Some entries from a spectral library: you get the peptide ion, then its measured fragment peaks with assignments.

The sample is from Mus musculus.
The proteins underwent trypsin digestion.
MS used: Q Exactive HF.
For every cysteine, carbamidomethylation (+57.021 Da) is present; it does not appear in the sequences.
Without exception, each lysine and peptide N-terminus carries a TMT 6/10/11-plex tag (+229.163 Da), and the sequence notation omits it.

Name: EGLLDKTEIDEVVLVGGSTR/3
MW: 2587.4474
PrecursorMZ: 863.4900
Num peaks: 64
102.055 5 E immonium
110.072 18
120.081 19
136.076 52
158.092 4 y1-NH3
159.092 3
175.119 18 y1
176.160 4
185.092 3
188.160 4
201.124 7
227.102 3
229.119 8
230.170 55 intact tag
254.113 3
267.109 4
288.203 4
322.188 7
331.218 6 a1
343.161 5
345.197 4 y7++
359.213 6 b1
372.156 15
376.276 24
389.183 9
416.234 4 b2
417.177 30
433.298 4
443.241 100
453.143 4
459.313 4
477.241 7 y5
501.198 5
501.323 4 a3
507.316 3
529.194 22
529.319 7 b3
546.220 19
576.312 4 y6
594.281 3
608.369 4 b7++
642.404 4 b4
672.895 7 b8++
689.396 6 y7
691.393 3
697.332 5
757.431 15 b5
786.949 13 b10++
788.472 5 y8
825.392 6
837.473 4
851.470 12 b11++
887.528 6 y9
901.005 8 b12++
916.519 6 y15++
950.543 5 b13++
962.449 5
1016.575 12 y10
1091.495 3
1131.603 5 y11
1206.514 5
1216.172 5
1244.689 4 y12
1568.841 3
Conf.: 0.99

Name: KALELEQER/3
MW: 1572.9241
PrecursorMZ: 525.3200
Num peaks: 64
101.072 16 Q immonium
102.055 22 E immonium
110.072 97
112.088 19 R-NH3 immonium
115.087 8
116.071 20
158.093 33 y1-NH3
159.092 13
173.150 8
175.119 100 y1
188.160 13
215.139 7
230.170 98 intact tag
240.098 13
243.134 9
247.197 10
258.109 12
269.125 9
280.221 30
294.218 14 b1++
315.739 28
329.737 25 b2++
345.196 9
372.282 25
376.276 15
386.279 19 b3++
390.255 8
397.183 9
415.194 9 y3-NH3
418.251 38
429.304 7
430.302 8
432.220 30 y3
436.803 38
450.298 8
450.800 99 b4++
493.345 14
501.339 7
503.341 17
507.344 41 b5++
531.335 24
557.865 15
561.265 13 y4
571.864 41 b6++
580.378 8
635.892 7 b7++
674.347 24 y5
708.405 23
708.908 44
710.412 39
743.467 9
745.474 9
803.392 18 y6
856.550 8
900.591 11 b4
916.475 10 y7
987.509 24 y8
1190.649 7
1242.663 8
1257.686 15
1259.683 27
1261.685 17
1263.706 20
1265.700 16
Conf.: 0.90

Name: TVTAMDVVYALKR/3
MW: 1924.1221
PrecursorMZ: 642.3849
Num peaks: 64
101.072 6
102.056 10
104.053 9 M immonium
110.072 18
120.081 23
136.076 31 Y immonium
155.082 6 int. TA-H2O
158.093 8 y1-NH3
159.092 7
173.092 6 int. TA
173.150 6
175.119 48 y1
176.160 7
188.160 9
201.124 7 int. VT
230.171 100 intact tag
239.107 8
247.075 6 int. MD
258.145 13
277.138 12
303.223 8 a1
305.132 9
323.077 59
323.234 6 y3++
331.219 24 b1
341.088 57
343.255 8
367.271 6
369.225 22
376.276 43
386.260 9
430.286 13 b2
473.329 6
489.361 7
503.286 6
507.317 8
523.207 11
524.209 11
529.319 6
531.336 18 b3
539.354 23 y7++
596.231 24
602.373 29 b4
656.467 7
675.426 19
699.473 9 y4-NH3
716.500 9 y4
733.414 6 b5
748.430 6 y11++
748.931 7 y11++ isotope
806.445 10
812.426 16
819.532 6
848.440 71 b6
862.537 13 y5-NH3
879.561 16 y5
884.507 16
947.510 16 b7
978.632 12 y6
1046.576 8 b8
1077.702 8 y7
1192.730 11 y8
1323.762 6 y9
1394.803 8 y10
Conf.: 0.99

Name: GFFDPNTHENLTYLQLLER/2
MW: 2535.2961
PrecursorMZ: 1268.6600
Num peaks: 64
110.072 11 H immonium
112.087 2 R-NH3 immonium
116.071 3
120.081 5 F immonium
136.076 2 Y immonium
158.093 3 y1-NH3
175.119 19 y1
176.160 2
188.160 4
212.103 3 int. PN
230.170 29 intact tag
239.114 3 int. TH
242.150 4 int. LQ
259.197 6 a1
261.124 4
267.109 3 int. HE
269.125 2
287.192 22 b1
289.118 4
304.162 3 y2
313.151 3 int. PNT
360.156 10 int. FDP
376.276 5
381.152 2 int. HEN
406.266 24 a2
417.246 3 y3
422.214 3
434.260 24 b2
450.210 3 int. PNTH
474.239 2
482.200 2 int. NTHE
505.321 2
530.331 4 y4
553.335 12 a3
579.254 4 int. PNTHE
581.329 13 b3
598.357 4
624.372 9
637.804 4 b9++
658.390 4 y5
676.270 3
693.296 5 int. PNTHEN
694.826 5 b10++
695.334 5 b10++ isotope
696.357 100 b4
751.367 2 b11++
751.870 2 b11++ isotope
771.473 5 y6
792.887 4 b12-H2O++
793.389 5 b12-H2O++ isotope
806.380 3
889.416 3
907.451 6 b6
934.537 5 y7
1008.501 4 b7
1035.583 6 y8
1148.673 4 y9
1245.688 2 y10-NH3
1262.713 8 y10
1391.756 5 y11
1528.815 4 y12
1797.937 2
1823.933 3 y15-NH3
1840.959 11 y15
Conf.: 0.99